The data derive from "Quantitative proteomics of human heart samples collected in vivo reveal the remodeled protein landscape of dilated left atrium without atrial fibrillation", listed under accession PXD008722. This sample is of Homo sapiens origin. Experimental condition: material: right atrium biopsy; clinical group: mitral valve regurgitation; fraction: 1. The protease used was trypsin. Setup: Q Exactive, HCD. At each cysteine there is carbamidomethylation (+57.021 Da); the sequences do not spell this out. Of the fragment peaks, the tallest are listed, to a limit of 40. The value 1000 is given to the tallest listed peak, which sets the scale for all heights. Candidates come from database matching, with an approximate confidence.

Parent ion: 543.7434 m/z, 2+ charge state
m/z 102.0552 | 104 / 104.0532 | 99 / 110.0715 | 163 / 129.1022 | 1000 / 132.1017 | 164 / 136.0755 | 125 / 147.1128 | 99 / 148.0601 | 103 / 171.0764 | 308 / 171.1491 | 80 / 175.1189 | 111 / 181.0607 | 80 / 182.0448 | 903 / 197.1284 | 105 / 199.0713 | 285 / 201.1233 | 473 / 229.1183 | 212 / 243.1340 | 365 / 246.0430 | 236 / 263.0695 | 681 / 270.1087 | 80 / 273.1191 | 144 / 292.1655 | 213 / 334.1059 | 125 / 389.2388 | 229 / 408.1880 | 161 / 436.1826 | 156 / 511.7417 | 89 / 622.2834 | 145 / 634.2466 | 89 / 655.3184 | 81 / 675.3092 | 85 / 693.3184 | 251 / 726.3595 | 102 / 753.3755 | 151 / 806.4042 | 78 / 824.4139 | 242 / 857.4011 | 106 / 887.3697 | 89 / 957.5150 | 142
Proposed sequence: DM(ox)ASNYKEL 99%
Modifications: oxidation on M2 | Monoisotopic mass: 1085.4699 Da | Cleavages seen: 4 of 8 | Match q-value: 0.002 | Protein: Myoglobin (MB, P02144) | Location: 142-150 | Species: Homo sapiens | Measured neutral mass: 1085.472 Da | Stretches of unproven order: D1-M2, S4-Y6, K7-E8
Fragment assignments:
y1 132.1017
y3 389.2388
y6 753.3755
y7 824.4139
b2 263.0695
b3 334.1059
y2-H2O 243.1340
y7-H2O 806.4042
b2-CH4SO 199.0713
b3-CH4SO 270.1087
b6-CH4SO 634.2466
prec-CH4SO²⁺ 511.7417
int ASN 273.1191
int ASNY 436.1826
imm(E) 102.0552
imm(M) 104.0532
imm(Y) 136.0755